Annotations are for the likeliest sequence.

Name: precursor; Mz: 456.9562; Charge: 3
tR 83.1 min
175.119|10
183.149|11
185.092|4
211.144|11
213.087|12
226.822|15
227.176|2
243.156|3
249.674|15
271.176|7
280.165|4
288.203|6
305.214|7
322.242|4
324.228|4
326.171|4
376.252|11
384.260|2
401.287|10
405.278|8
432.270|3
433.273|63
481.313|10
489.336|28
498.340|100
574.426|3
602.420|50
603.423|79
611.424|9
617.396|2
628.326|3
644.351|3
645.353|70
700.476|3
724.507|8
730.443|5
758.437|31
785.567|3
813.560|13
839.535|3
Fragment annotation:
- 175.119: y(1)
- 183.149: internal IP-CO
- 185.092: internal PD-CO
- 211.144: internal IP
- 213.087: internal PD
- 227.176: internal LI
- 249.674: y(4) 2+
- 271.176: y(2)-NH3
- 288.203: y(2)
- 305.214: tag ion
- 324.228: internal LIP
- 326.171: internal PDL
- 384.260: y(3)-NH3
- 401.287: y(3)
- 405.278: a(1)
- 433.273: b(1)
- 481.313: y(4)-NH3
- 498.340: y(4)
- 611.424: y(5)
- 628.326: b(3)-NH3
- 645.353: b(3)
- 724.507: y(6)
- 730.443: a(4)
- 758.437: b(4)
- 839.535: y(7)
Peptide candidates:
* [+304.2071]-QPDLIPLLR [0.99]
PTMs: a TMTpro tag on the N-terminus; Molecular formula: C57[13C]7H110N14[15N]2O16; Monoisotopic mass: 1367.8461 Da; Precursor error: +0.5 ppm; Intensity explained: 65%; Backbone bonds with an ion: 8 of 8; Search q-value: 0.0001

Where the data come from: The digestion used trypsin. The instrument in this experiment was Orbitrap Fusion Lumos.